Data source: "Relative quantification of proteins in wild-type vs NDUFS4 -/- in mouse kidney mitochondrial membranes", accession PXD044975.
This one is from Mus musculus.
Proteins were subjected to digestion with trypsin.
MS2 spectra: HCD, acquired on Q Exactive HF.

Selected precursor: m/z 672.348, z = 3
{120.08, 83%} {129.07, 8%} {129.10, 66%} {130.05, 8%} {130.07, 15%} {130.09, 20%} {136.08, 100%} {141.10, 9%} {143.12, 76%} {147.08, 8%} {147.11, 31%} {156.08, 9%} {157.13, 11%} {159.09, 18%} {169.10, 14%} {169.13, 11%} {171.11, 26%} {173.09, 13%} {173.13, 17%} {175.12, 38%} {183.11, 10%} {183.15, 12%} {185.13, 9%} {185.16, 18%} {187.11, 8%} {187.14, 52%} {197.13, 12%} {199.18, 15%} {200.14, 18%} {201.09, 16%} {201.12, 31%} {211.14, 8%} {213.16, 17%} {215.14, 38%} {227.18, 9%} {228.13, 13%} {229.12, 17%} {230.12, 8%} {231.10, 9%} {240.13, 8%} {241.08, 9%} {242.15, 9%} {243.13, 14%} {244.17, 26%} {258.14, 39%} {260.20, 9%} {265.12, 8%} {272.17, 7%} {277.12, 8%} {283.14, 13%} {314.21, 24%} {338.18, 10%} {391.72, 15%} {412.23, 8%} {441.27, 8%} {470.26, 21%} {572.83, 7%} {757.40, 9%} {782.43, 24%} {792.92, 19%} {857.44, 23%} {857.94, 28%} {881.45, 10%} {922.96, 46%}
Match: AVMEALREEGFPIRPHY
Confidence in the match: low, 60%
Close rivals: none found
Precursor neutral mass: 2014.022 Da
Peak assignments:
immonium F 120.08
immonium Y 136.08
a_2 143.12
b_2 171.11
y_6++ 391.72
y_12++ 757.40
y_6 782.43
y_13++ 792.92
y_14++ 857.44
y_14++ isotope 857.94
y_15++ 922.96